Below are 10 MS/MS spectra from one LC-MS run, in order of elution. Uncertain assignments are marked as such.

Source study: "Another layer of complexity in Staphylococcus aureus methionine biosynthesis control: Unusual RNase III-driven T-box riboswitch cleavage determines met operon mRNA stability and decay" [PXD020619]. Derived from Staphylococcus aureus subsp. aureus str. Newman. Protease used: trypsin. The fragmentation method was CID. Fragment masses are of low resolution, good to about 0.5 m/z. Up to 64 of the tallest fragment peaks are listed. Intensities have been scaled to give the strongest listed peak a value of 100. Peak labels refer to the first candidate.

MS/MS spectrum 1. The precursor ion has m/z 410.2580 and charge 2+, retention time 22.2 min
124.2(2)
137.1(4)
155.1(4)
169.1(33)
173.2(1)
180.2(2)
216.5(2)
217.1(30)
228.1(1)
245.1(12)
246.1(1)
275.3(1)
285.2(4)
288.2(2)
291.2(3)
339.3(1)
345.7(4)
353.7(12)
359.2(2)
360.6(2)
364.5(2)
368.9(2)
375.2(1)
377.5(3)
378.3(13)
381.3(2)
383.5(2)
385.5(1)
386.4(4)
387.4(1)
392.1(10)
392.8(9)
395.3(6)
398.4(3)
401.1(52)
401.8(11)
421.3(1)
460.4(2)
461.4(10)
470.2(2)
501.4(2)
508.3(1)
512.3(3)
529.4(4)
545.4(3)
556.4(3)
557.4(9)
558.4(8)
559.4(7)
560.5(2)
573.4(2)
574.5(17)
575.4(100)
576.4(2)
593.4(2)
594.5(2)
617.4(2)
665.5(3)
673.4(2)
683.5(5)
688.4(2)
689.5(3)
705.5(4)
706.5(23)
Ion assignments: 575.4: y5, 401.1: p-H2O++, 217.1: a2, 706.5: y6, 353.7: y6++, 245.1: b2, 461.4: y4, 557.4: y5-H2O, 386.4: y3-H2O, 155.1: y1, 529.4: b5, 512.3: b5-NH3, 689.5: y6-NH3, 665.5: b6, 291.2: y2, 688.4: y6-H2O, 359.2: b3, 501.4: a5, 576.4: y5 13C
Top hit: LMNGLK[+8.0142]K[+8.0142], very strong
Formula: C23[13C]12H66N6[15N]4O9S
Protein: Large ribosomal subunit protein bL20 (rplT, A6QHL2)

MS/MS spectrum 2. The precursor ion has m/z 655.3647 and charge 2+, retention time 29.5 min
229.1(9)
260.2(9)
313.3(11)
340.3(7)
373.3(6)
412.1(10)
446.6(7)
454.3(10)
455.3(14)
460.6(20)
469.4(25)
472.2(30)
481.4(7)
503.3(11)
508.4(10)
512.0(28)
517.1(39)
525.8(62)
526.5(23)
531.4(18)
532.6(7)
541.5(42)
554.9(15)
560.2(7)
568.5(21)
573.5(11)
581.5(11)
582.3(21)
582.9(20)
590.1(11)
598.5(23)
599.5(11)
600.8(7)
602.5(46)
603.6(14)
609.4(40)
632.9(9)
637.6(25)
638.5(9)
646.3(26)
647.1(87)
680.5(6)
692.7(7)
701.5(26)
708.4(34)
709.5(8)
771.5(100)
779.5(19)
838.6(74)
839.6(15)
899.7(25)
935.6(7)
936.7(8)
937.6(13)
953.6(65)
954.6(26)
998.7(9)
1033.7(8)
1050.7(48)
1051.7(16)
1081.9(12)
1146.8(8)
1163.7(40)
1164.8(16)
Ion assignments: 838.6: y8, 953.6: y9, 525.8: b10++, 1050.7: b10, 602.5: y6, 541.5: y10++, 609.4: b5, 1163.7: b11, 708.4: b6, 472.2: b4, 701.5: y7, 954.6: y9 13C, 646.3: p-H2O++, 469.4: b9++, 598.5: y11++, 779.5: b7, 531.4: y5, 1164.8: b11 13C, 1051.7: b10 13C, 839.6: y8 13C, 455.3: b4-NH3, 603.6: y6 13C, 937.6: b9, 454.3: b4-H2O, 260.2: y2, 229.1: b2, 709.5: b6 13C, 1033.7: b10-NH3, 1146.8: b11-NH3, 936.7: y9-NH3, 935.6: y9-H2O, 340.3: b3-NH3, 680.5: a6, 373.3: y3
Top hit: [+57.0215]-GNKDHVASALIK, strong
Formula: C56H96N18O18
Protein: 5-methyltetrahydropteroyltriglutamate--homocysteine methyltransferase (metE, A6QE38)

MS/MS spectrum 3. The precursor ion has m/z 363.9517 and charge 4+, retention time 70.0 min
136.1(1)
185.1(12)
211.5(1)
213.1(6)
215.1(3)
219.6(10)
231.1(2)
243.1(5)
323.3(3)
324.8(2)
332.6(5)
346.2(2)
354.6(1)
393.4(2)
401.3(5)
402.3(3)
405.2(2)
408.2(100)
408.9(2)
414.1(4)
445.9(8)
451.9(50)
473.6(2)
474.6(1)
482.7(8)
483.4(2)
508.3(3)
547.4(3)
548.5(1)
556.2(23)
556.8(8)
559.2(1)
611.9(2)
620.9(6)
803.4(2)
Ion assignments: 408.2: y9-H2O+++, 451.9: y10+++, 556.2: y8++, 185.1: a2, 219.6: y3++, 445.9: y10-H2O+++, 482.7: y7++, 620.9: y9++, 213.1: b2, 332.6: y5++, 401.3: y6++, 547.4: y8-H2O++, 508.3: b8++, 611.9: y9-H2O++
Top hit: VLEFYHPEFK[+8.0142]K[+8.0142], very strong
Formula: C59[13C]12H101N11[15N]4O17
Protein: UPF0473 protein NWMN_1516 (NWMN_1516, A6QHF6)

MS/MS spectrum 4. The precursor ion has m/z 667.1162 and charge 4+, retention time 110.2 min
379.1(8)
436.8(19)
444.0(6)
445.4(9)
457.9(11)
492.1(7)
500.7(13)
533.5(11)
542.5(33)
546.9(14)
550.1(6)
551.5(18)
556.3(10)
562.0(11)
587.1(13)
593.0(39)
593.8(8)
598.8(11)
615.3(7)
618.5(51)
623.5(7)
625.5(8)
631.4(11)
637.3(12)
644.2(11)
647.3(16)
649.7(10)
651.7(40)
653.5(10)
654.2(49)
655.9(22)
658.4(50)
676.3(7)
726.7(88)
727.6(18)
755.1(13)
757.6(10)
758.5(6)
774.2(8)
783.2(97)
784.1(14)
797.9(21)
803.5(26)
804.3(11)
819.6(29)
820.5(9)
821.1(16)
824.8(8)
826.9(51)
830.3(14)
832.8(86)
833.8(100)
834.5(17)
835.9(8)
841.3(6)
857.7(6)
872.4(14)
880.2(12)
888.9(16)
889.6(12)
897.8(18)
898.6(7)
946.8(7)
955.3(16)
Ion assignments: 833.8: y14++, 783.2: y13++, 726.7: y12++, 618.5: y10++, 658.4: b11++, 436.8: b7++, 897.8: y15++, 551.5: b9++, 955.3: y16++, 872.4: b7, 500.7: b8++, 644.2: b5, 562.0: y9++, 757.6: b6, 676.3: y11++, 857.7: y7, 758.5: b6 13C, 841.3: b14++
Top hit: [+57.0215]-ISKEELDQTLTDLHKENLLLQK, weak

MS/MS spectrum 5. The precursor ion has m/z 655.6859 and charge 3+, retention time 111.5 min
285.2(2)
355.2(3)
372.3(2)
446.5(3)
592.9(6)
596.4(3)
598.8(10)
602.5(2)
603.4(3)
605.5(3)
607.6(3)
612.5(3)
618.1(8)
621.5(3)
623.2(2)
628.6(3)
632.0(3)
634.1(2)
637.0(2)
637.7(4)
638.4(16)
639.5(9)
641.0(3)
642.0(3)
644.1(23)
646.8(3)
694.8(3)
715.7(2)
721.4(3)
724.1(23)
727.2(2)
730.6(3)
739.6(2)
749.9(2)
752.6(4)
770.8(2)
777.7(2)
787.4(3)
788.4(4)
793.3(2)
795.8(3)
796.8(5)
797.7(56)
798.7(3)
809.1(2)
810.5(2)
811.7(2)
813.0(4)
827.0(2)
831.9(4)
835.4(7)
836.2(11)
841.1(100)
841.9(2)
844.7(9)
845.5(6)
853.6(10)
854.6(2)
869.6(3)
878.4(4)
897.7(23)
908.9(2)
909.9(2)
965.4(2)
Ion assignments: 841.1: y15++, 797.7: y14++, 897.7: y16++, 724.1: y13++, 598.8: y16+++, 835.4: b8, 721.4: b7, 285.2: b3, 634.1: b6, 602.5: y5
Top hit: GNISFDSNGIGDWVIVK[+8.0142]K[+8.0142], very strong
Formula: C76[13C]12H137N19[15N]4O27
Protein: Glutamate--tRNA ligase (gltX, A6QEI0)

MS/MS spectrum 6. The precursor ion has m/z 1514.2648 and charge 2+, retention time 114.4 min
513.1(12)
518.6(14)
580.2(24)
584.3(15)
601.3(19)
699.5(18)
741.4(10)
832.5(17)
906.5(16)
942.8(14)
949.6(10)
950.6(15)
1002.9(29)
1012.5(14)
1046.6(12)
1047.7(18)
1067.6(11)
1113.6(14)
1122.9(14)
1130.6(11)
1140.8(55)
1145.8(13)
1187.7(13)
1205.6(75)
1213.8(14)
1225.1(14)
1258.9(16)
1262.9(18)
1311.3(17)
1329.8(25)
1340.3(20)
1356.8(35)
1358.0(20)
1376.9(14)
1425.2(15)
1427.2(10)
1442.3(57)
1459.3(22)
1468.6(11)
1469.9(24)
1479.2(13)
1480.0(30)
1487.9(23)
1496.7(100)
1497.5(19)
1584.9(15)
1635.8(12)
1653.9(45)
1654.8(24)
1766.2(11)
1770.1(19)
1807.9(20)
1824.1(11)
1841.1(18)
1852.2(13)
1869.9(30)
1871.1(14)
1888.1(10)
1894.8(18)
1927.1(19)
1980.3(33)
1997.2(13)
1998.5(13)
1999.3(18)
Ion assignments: 1205.6: y22++, 1140.8: y10, 1653.9: b15-NH3, 1356.8: y12, 1869.9: b17-NH3, 1654.8: b15-NH3 13C, 1358.0: y12 13C, 601.3: b5-NH3, 1584.9: y14, 1012.5: b9-H2O or y9, 1997.2: y18, 1130.6: a11
Top hit: QFNNNPTTIAGFHLDTDQAPVLDELKK picked at isotope +1, very weak / QFNNN[+0.9840]PTTIAGFHLDTDQAPVLDELKK, very weak / QFN[+0.9840]NNPTTIAGFHLDTDQAPVLDELKK, very weak / QFNN[+0.9840]NPTTIAGFHLDTDQAPVLDELKK, very weak
The 1 Da shift has two readings: isotope or deamidation.

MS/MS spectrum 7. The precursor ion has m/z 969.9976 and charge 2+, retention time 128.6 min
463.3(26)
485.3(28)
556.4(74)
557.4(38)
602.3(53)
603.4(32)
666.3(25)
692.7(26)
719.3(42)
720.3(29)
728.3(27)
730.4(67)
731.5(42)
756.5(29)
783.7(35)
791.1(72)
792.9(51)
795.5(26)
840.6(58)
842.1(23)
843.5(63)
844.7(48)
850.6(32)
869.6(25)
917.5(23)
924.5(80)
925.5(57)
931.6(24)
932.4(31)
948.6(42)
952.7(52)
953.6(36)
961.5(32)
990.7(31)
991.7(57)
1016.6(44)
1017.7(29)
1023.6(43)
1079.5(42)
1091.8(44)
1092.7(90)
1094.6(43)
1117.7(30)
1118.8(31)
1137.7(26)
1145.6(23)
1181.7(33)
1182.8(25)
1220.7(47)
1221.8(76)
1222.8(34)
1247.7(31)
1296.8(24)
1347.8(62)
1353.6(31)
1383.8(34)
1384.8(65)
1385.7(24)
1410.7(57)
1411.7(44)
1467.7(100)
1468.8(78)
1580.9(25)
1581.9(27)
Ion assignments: 556.4: b5, 730.4: y6, 843.5: y7, 602.3: y5, 1220.7: y10, 1091.8: y9, 719.3: b6, 1383.8: y11, 990.7: y8, 485.3: b4, 728.3: y12++, 1581.9: b13 13C, 692.7: y11++, 1580.9: b13, 931.6: b8-H2O
Top hit: [+26.0157]-ITDEAYETFLKNEIAR, strong
Protein: 5-methyltetrahydropteroyltriglutamate--homocysteine methyltransferase (metE, A6QE38)

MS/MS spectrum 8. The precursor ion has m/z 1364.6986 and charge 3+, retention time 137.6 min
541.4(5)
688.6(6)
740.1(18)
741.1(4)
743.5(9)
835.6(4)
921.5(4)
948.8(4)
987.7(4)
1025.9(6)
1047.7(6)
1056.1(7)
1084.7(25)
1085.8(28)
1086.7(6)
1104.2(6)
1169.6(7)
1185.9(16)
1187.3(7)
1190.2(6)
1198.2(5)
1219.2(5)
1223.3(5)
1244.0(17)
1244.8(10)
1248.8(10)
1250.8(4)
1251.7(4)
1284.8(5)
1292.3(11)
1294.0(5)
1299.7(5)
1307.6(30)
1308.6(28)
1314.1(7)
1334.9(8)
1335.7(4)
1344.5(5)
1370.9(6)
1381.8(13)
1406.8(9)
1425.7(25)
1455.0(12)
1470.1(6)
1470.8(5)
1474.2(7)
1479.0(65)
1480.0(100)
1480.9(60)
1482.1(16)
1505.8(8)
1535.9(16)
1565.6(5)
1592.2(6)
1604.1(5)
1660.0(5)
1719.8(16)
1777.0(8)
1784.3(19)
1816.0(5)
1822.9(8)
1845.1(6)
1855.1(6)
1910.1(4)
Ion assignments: 1479.0: y14, 1307.6: b24++, 1084.7: y10, 740.1: y14++, 1185.9: y11, 1381.8: y13, 1406.8: b14, 743.5: b8, 1056.1: b20++, 1592.2: y15, 1284.8: y12, 541.4: b6, 987.7: y9, 1250.8: b23++
Top hit: AVVAAEDSGKAEDYKISFNDIEFLPPVTPPNNVIAFGR picked at isotope +1, strong
Formula: C186H284N46O58
Protein: Uncharacterized protein SAV0968 (SAV0968, Q99VC2)

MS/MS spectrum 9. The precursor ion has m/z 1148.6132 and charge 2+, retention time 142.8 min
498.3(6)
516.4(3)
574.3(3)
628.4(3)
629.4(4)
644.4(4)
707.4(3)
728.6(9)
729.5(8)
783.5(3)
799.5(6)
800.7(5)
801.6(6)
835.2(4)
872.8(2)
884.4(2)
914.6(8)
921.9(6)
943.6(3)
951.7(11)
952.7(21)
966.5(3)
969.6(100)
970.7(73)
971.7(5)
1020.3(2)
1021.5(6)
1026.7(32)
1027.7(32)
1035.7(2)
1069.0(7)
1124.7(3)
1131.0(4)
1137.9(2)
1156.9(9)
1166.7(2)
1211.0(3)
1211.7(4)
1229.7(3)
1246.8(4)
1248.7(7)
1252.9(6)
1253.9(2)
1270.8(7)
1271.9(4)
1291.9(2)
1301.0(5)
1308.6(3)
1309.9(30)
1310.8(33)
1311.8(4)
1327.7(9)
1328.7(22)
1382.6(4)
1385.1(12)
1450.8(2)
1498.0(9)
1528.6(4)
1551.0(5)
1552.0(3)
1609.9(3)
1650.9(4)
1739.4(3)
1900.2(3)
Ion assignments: 969.6: y9, 970.7: y9 13C, 1310.8: b12-NH3, 1026.7: b9, 1309.9: b12-H2O, 952.7: y9-NH3, 951.7: y9-H2O, 1327.7: b12, 728.6: b6, 1498.0: y14, 1270.8: y12, 799.5: b7, 498.3: b4-H2O, 801.6: y7, 1252.9: y12-H2O, 1551.0: y15-H2O, 629.4: b5, 1271.9: y12 13C, 1311.8: b12-NH3 13C, 1211.7: b11-NH3, 1609.9: b15, 516.4: b4, 1124.7: b10-NH3, 783.5: y7-H2O, 872.8: y8, 1137.9: y11-H2O, 1253.9: y12-H2O 13C, 1020.3: y19++
Top hit: [+57.0215]-SIEEIVANLDSVPANIQTAVR, moderate

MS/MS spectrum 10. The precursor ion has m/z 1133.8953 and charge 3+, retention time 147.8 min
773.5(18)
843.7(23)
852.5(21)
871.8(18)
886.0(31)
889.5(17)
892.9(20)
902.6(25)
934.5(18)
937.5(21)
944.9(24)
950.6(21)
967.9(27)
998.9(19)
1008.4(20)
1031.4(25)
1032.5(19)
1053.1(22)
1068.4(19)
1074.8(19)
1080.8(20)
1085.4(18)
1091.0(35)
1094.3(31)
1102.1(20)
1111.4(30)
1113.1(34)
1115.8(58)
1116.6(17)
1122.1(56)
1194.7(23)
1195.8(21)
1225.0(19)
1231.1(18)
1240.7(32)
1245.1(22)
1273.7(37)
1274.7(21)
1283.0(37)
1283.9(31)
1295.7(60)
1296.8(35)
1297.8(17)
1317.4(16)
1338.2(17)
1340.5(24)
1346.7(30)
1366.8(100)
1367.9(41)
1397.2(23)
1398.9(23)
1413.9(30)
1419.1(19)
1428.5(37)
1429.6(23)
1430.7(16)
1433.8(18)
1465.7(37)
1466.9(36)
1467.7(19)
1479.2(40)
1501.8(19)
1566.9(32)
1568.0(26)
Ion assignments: 1366.8: y12, 1295.7: y11, 1367.9: y12 13C, 1479.2: y26++, 1273.7: b11-H2O or y23-H2O++, 1428.5: y25++, 1465.7: y13, 1283.0: y23++, 1466.9: y13 13C, 1091.0: y29+++, 1296.8: y11 13C, 1566.9: y14, 1111.4: y20++, 1346.7: y24++, 967.9: b17++, 1568.0: y14 13C, 902.6: y8, 1031.4: y9, 1194.7: y10, 1398.9: b25++, 1195.8: y10 13C, 852.5: y15++, 937.5: y17++, 950.6: b8, 1032.5: y9 13C, 773.5: y7
Top hit: EALETYKDDIIFSIGHTVATYEEAVEAVER picked at isotope +1, very strong
Formula: C151H232N36O53
Protein: N-acetylglucosamine-6-phosphate deacetylase (nagA, A0A0H3K7G5)